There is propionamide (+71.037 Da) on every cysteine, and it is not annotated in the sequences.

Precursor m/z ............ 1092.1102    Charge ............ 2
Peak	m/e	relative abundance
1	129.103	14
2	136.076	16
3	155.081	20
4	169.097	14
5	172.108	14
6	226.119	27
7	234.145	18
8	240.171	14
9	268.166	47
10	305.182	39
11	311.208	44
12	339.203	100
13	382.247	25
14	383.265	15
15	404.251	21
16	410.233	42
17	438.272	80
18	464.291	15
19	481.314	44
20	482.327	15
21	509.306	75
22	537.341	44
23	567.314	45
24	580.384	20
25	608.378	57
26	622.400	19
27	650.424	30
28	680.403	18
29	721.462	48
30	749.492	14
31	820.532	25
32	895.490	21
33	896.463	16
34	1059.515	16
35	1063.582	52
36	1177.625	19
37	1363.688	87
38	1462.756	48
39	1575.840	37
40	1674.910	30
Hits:
1. APGLAVVLVGENPASQIYVASK [secure, 99%]
Modified residues: none | Chemical formula: C99H163N25O30 | Intensity explained: 84% | Order taken from the database: A1-P2, A5-V6, G10-E11, P13-A14, S15-Q16, S21-K22
Assignments:
234.145,y(2)
305.182,y(3)
404.251,y(4)
567.314,y(5)
680.403,y(6)
895.490,y(8)
1063.582,y(10)
1177.625,y(11)
1363.688,y(13)
1462.756,y(14)
1575.840,y(15)
1674.910,y(16)
169.097,b(2)
226.119,b(3)
339.203,b(4)
509.306,b(6)
608.378,b(7)
721.462,b(8)
820.532,b(9)
129.103,y(1)-18
311.208,a(4)
481.314,a(6)
580.384,a(7)
155.081,internal PG
268.166,internal PGL
383.265,internal LAVV
438.272,internal PGLAV
537.341,internal PGLAVV
136.076,imm. Y

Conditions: Proteolytic enzyme: trypsin. Measured on Q Exactive.